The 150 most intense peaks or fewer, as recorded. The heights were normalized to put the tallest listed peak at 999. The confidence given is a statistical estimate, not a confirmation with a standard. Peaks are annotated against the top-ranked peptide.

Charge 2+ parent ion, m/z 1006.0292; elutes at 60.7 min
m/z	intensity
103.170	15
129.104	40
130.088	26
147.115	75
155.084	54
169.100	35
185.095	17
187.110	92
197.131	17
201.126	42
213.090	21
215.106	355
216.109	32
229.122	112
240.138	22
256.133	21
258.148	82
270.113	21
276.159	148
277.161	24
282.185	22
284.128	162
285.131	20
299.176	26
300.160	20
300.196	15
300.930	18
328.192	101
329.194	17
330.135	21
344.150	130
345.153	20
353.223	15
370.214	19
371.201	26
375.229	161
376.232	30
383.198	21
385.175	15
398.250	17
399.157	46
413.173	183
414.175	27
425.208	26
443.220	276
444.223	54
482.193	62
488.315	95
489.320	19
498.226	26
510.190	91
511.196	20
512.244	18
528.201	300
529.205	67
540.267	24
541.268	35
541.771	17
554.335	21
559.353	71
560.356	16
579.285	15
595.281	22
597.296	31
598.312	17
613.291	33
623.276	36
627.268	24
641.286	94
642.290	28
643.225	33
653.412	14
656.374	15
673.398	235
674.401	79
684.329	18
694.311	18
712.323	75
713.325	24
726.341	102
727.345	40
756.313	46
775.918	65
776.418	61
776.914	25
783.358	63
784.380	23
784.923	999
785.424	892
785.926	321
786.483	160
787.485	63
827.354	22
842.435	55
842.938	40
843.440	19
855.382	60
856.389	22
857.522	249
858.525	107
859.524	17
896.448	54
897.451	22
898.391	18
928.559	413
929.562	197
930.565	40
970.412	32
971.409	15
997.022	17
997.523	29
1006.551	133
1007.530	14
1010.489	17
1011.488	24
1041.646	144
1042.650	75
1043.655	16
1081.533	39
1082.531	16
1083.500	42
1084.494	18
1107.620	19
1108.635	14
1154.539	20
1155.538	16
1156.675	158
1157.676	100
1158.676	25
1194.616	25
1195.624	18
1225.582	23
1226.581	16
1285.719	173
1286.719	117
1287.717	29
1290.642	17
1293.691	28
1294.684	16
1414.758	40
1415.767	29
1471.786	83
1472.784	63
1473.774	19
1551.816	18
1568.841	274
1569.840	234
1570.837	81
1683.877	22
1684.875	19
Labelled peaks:
mz,ion
147.115,y1+ +K
276.159,y2+ +E
375.229,y3+ +V
488.315,y4+ +L
559.353,y5+ +A
673.398,y6+ +N
786.483,y7+ +I
857.522,y8+ +A
928.559,y9+ +A
1041.646,y10+ +I
1156.675,y11+ +D
1285.719,y12+ +E
1414.758,y13+ +E
1471.786,y14+ +G
1568.841,y15+ +P
784.923,y15++
1683.877,y16+ +D
842.435,y16++
215.106,b2+ +VD
328.192,b3+ +L
443.220,b4+ +D
597.296,b6+ +PG
726.341,b7+ +E
855.382,b8+ +E
970.412,b9+ +D
1083.500,b10+ +I
1154.539,b11+ +A
1225.582,b12+ +A
129.104,y1-H2O+
130.088,y1-NH3+
258.148,y2-H2O+
656.374,y6-NH3+
1551.816,y15-NH3+
775.918,y15-H2O++
425.208,b4-H2O+
579.285,b6-H2O+
187.110,a2+
300.196,a3+
997.022,precursor-H2O++
997.523,precursor-NH3++
155.084,int. PG
185.095,int. DP-CO
201.126,int. DL-CO
213.090,int. DP
229.122,int. DL
270.113,int. DPG
284.128,int. PGE
299.176,int. AIN
300.160,int. DIA
344.150,int. DLD
370.214,int. AAIN
383.198,int. LDPG
399.157,int. DPGE
413.173,int. PGEE
528.201,int. PGEED
641.286,int. PGEEDI
216.109,b2+ M+1
277.161,y2+ M+1
285.131,int. PGE M+1
329.194,b3+ M+1
345.153,int. DLD M+1
376.232,y3+ M+1
414.175,int. PGEE M+1
444.223,b4+ M+1
489.320,y4+ M+1
529.205,int. PGEED M+1
560.356,y5+ M+1
642.290,int. PGEEDI M+1
674.401,y6+ M+1
727.345,b7+ M+1
776.418,y15-H2O++ M+1
776.914,y15-H2O++ M+2
785.424,y15++ M+1
785.926,y15++ M+2
787.485,y7+ M+1
842.938,y16++ M+1
843.440,y16++ M+2
856.389,b8+ M+1
858.525,y8+ M+1
859.524,y8+ M+2
929.562,y9+ M+1
930.565,y9+ M+2
971.409,b9+ M+1
1042.650,y10+ M+1
1043.655,y10+ M+2
1084.494,b10+ M+1
1155.538,b11+ M+1
1157.676,y11+ M+1
1158.676,y11+ M+2
1226.581,b12+ M+1
1286.719,y12+ M+1
1287.717,y12+ M+2
1415.767,y13+ M+1
1472.784,y14+ M+1
1569.840,y15+ M+1
1570.837,y15+ M+2
1684.875,y16+ M+1
Leading candidate: VDLDPGEEDIAAINALVEK
Reliability: confident, 99%
Modifications: none
Theoretical neutral mass: 2010.0157 Da
Error: +14.0 ppm
Matched intensity: 86%
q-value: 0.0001
Protein match: Flavodoxin (ykuP, A0A1D2K8N1)
Position in protein: 123-141
Protein's organism: Brochothrix thermosphacta

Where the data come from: The digestion used trypsin. Tandem mass spectra were obtained on Q Exactive HF-X by means of HCD fragmentation.